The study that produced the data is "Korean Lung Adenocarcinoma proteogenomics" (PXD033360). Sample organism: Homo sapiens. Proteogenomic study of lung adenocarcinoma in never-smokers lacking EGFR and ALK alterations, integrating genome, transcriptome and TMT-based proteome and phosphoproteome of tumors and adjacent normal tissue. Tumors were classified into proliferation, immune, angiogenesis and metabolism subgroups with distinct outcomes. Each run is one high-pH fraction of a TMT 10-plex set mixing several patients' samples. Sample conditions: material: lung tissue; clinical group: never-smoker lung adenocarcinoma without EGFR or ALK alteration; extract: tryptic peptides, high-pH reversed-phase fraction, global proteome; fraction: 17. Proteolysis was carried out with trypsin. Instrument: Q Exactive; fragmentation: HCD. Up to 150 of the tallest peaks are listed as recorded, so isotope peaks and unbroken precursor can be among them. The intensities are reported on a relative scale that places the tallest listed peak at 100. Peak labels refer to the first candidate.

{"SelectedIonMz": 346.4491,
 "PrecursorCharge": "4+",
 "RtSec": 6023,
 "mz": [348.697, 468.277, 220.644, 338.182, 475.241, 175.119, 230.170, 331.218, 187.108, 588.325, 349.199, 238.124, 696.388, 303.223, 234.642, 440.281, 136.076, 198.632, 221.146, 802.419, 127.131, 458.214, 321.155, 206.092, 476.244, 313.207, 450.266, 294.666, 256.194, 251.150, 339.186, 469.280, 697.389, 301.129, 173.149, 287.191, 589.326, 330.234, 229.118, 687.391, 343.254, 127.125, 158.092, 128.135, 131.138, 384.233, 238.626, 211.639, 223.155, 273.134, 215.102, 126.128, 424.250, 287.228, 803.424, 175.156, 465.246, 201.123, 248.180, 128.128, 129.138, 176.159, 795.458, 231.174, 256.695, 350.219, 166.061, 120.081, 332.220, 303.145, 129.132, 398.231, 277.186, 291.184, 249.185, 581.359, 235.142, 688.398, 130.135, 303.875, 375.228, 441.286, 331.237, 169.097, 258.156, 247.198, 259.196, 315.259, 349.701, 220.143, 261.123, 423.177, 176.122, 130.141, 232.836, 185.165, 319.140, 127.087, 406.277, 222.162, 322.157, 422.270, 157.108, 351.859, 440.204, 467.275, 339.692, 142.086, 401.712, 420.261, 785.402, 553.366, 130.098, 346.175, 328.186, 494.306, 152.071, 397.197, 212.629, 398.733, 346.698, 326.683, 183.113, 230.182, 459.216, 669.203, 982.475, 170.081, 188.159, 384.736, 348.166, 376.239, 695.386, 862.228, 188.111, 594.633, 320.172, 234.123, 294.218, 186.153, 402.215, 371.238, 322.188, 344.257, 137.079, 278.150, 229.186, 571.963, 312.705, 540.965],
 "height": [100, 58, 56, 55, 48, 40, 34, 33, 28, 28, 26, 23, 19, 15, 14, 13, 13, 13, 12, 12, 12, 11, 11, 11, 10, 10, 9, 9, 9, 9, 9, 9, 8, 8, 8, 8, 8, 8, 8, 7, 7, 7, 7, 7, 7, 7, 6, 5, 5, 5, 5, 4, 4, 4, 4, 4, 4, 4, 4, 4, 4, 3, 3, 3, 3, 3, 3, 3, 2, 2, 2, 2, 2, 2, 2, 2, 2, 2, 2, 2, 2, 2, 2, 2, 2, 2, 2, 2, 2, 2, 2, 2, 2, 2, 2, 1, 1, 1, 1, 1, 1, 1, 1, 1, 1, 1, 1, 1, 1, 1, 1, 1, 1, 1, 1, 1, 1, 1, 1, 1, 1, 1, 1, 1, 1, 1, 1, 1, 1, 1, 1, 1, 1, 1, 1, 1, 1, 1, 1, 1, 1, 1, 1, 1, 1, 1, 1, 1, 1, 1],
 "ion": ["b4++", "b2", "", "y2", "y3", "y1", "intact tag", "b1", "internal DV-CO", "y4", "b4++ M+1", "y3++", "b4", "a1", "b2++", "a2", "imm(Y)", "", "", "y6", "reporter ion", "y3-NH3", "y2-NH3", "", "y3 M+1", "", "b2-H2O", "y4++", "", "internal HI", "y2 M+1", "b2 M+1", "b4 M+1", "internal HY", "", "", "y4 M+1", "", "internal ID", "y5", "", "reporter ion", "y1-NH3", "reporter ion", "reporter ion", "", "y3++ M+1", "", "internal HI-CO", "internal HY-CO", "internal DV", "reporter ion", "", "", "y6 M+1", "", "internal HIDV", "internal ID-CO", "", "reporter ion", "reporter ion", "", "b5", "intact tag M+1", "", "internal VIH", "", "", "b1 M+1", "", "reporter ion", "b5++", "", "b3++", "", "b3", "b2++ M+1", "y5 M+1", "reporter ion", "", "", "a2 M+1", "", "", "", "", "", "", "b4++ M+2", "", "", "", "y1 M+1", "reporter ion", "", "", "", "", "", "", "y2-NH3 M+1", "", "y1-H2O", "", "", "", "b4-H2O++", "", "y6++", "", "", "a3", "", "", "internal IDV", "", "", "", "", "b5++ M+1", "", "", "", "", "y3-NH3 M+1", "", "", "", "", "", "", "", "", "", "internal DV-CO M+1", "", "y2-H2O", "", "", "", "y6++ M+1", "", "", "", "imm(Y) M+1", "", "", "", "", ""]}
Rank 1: [+229.1629]-THIDVIHYR - 99%
PTMs: a TMT 6/10/11-plex tag on the N-terminus
Elemental formula: C60[13C]4H100N17[15N]O16
Calculated mass: 1381.7669 Da
Error: +0.3 ppm
Explained intensity: 76%
Cleavages seen: 8 of 8
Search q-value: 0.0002
Protein match: DNA replication licensing factor MCM4 (MCM4, P33991)
Organism: Homo sapiens
Observed mass: 1381.767 Da